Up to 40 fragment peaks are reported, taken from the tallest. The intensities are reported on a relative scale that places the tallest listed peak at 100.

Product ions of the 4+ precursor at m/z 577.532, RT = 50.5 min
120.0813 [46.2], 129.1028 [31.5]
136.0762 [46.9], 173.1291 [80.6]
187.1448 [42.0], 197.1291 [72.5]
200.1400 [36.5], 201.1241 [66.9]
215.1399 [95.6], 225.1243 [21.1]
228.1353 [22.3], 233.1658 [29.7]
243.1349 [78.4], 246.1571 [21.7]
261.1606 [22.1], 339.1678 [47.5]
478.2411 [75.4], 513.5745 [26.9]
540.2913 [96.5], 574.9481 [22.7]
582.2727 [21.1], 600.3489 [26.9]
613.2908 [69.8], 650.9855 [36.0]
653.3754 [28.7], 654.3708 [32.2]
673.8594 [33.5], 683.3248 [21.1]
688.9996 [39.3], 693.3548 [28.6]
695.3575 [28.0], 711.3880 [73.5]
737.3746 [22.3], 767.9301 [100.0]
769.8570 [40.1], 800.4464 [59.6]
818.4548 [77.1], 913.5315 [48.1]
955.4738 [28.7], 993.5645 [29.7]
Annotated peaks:
a2: 215.1399
b2-H2O: 225.1243
b2: 243.1349
y2: 246.1571
b3-H2O: 339.1678
y13+++: 513.5745
y15+++: 574.9481
y16+++: 613.2908
y17+++: 650.9855
y18+++: 688.9996
y13++: 769.8570
Call: ELNLDAIHDTVHEMAKDEAR (confidence 0.90)
PTMs: none
Theoretical neutral mass: 2306.0961 Da
Intensity explained: 27%
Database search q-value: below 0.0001

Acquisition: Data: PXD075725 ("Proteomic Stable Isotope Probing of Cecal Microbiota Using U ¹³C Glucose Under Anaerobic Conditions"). Experimental condition: organism: mouse cecal microbiota; treatment: 100% U-13C glucose labelling; medium: deoxygenated M9 medium with 0.3 g/L sodium thioglycolate; setting: anaerobic incubation. The digesting enzyme was trypsin. Precursors were fragmented using HCD; instrument: Orbitrap Fusion Lumos.